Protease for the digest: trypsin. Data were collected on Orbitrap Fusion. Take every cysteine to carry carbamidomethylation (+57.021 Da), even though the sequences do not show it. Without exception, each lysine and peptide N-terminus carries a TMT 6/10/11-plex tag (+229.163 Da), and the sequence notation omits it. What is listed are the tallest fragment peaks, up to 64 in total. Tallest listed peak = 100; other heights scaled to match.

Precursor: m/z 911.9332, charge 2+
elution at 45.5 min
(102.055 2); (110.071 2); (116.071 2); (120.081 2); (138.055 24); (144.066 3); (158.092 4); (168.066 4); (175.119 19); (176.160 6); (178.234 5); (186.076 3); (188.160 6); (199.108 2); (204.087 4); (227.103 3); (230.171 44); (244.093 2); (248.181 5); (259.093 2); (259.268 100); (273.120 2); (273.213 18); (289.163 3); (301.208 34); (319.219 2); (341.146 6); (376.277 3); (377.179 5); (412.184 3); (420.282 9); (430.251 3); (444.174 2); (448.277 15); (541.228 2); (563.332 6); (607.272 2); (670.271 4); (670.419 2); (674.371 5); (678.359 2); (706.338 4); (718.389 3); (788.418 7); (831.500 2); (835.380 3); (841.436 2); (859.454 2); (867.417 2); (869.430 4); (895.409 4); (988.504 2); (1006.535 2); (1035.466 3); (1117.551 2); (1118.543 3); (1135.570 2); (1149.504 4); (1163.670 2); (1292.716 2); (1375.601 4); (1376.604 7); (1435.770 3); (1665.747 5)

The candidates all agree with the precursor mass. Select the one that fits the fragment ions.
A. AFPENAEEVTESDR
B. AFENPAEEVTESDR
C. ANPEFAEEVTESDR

Choice A (AFPENAEEVTESDR). Count the b and y ions that match: 15 for A, 13 for B and 11 for C.

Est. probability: 0.99
Peaks accounted for: 102.06 [immonium E], 120.08 [immonium F], 158.09 [y(1)-NH3], 175.12 [y(1)], 230.17 [cleaved tag], 273.12 [y(2)-NH3], 273.21 [a(1)], 301.21 [b(1)], 341.15 [internal PEN], 377.18 [y(3)], 412.18 [internal PENA], 420.28 [a(2)], 444.17 [internal ENAE], 448.28 [b(2)], 541.23 [internal PENAE], 607.27 [y(5)], 670.27 [internal PENAEE], 674.37 [b(4)], 706.34 [y(6)], 788.42 [b(5)], 835.38 [y(7)], 841.44 [b(6)-H2O], 859.45 [b(6)], 988.50 [b(7)], 1035.47 [y(9)], 1117.55 [b(8)], 1149.50 [y(10)], 1375.60 [y(12)], 1376.60 [y(12) 13C]